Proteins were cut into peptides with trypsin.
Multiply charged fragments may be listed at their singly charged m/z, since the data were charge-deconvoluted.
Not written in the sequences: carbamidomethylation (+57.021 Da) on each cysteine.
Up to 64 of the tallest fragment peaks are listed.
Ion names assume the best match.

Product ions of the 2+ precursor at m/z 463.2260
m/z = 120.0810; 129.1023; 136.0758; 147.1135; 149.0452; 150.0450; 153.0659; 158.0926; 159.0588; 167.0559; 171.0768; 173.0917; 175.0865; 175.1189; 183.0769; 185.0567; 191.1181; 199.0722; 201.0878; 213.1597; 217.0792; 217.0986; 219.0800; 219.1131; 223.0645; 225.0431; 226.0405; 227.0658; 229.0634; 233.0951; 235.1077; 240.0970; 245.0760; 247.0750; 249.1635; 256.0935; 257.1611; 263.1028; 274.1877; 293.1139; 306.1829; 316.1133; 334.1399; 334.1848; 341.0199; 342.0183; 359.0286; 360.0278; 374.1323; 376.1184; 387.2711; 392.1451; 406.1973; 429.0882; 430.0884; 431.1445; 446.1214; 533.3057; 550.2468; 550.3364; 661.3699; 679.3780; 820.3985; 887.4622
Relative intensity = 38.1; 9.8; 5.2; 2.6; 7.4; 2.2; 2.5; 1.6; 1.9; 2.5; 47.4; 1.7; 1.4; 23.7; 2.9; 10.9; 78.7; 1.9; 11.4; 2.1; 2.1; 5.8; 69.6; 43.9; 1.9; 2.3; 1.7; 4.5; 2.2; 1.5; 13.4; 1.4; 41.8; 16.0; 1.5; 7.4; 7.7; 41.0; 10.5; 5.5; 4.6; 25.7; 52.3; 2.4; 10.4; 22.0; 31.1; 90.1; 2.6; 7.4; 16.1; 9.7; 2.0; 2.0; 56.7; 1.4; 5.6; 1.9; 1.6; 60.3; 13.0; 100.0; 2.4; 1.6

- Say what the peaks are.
  - 175.12: y(1) +R
- 274.19: y(2) +V
- 387.27: y(3) +I
- 550.34: y(4) +Y
- 679.38: y(5) +E
- 247.08: b(2) +DM
- 376.12: b(3) +E
- 158.09: y(1)-NH3
- 257.16: y(2)-NH3
- 533.31: y(4)-NH3
- 661.37: y(5)-H2O
- 229.06: b(2)-H2O
- 219.08: a(2)
- 406.20: int. EYI
- 136.08: immonium Y

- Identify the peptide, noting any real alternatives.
  DMEYIVR (confidence 98%)

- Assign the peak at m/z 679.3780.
  The peak at m/z 679.3780 comes from y(5), that is, the last 5 residues (EYIVR), charge 1+.

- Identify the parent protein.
  D-aminoacyl-tRNA deacylase (LOC118278100, A0A9R0DH76, Spodoptera frugiperda), residues 41 to 47 (other genes whose proteins hold it: 2).

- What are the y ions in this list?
  y1, y2, y3, y4 and y5.